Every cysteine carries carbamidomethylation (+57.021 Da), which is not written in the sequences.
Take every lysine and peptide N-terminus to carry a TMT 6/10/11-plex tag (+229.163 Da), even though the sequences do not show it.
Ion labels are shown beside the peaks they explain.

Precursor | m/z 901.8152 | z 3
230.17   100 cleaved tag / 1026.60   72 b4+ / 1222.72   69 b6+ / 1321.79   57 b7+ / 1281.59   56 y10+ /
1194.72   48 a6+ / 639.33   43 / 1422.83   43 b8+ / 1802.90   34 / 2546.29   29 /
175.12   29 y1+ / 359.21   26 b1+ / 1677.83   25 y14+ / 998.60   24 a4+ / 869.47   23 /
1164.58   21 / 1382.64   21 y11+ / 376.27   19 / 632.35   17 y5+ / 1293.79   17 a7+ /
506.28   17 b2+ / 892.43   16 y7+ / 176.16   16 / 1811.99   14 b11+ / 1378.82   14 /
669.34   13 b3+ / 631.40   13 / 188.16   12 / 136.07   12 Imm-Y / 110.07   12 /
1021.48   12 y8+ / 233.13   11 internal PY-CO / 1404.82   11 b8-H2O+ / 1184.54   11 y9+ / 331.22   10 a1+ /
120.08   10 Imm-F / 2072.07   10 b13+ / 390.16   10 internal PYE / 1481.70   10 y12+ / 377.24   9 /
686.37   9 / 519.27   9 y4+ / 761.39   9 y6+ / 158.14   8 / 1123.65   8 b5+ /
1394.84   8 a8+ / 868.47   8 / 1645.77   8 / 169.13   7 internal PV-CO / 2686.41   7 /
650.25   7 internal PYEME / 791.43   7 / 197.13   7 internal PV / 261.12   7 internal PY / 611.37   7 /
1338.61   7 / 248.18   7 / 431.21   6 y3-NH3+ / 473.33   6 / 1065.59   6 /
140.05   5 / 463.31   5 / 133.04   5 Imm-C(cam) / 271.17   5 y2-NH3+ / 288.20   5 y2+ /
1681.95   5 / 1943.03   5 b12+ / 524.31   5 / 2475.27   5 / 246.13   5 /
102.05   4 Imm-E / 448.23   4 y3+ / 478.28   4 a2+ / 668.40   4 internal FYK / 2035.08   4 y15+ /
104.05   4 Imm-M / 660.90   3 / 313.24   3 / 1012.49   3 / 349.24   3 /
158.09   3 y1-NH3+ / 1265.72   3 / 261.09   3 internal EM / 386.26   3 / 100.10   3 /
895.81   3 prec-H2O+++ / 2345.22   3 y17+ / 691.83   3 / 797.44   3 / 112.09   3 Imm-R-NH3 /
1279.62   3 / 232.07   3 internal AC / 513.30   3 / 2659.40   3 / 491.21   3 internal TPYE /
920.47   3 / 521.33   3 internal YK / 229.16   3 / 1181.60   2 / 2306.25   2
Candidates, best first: {"EFYKPVVTPYEMEIACLR": "almost certain"}
Theoretical neutral mass: 2702.4218 Da
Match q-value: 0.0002
Measured neutral mass: 2702.424 Da
Order not fixed by the main ion series: none

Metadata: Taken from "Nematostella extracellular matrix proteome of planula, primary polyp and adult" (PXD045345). Sampled organism(s): Nematostella vectensis. Recorded for this sample: material: decellularized mesoglea (extracellular matrix). Digestion protease: trypsin. The instrument used was Q Exactive.